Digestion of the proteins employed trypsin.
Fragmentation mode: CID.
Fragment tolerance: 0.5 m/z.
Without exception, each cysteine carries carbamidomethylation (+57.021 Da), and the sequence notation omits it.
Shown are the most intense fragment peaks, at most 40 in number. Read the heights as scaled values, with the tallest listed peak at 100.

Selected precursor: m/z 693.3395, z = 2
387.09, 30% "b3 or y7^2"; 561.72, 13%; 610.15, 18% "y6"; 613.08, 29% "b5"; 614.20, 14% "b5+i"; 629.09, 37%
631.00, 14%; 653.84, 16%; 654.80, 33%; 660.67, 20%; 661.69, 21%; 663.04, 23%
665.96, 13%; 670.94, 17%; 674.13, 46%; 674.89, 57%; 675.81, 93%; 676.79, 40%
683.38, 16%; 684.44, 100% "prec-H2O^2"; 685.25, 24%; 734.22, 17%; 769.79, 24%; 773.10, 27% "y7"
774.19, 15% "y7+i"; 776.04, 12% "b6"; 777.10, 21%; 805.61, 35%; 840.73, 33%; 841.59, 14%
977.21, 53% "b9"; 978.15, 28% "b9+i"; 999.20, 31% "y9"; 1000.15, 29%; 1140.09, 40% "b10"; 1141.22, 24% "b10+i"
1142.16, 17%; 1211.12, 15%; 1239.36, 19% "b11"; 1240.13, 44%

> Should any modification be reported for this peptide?
Modifications to report: none.

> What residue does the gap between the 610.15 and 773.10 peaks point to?
Gap of 162.95 observed, consistent with residue mass 163.06 for tyrosine (Y).

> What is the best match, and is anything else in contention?
1. RTEPEYGSGYVK (confidence 99%)

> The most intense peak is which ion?
The annotation at m/z 684.44 is prec-H2O^2, which stands for the whole peptide after loss of water.

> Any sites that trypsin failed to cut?
Cleavage did not occur after R1; the total is 1.

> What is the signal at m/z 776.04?
The peak at m/z 776.04 comes from b6, that is, the first 6 residues (RTEPEY), charge 1+.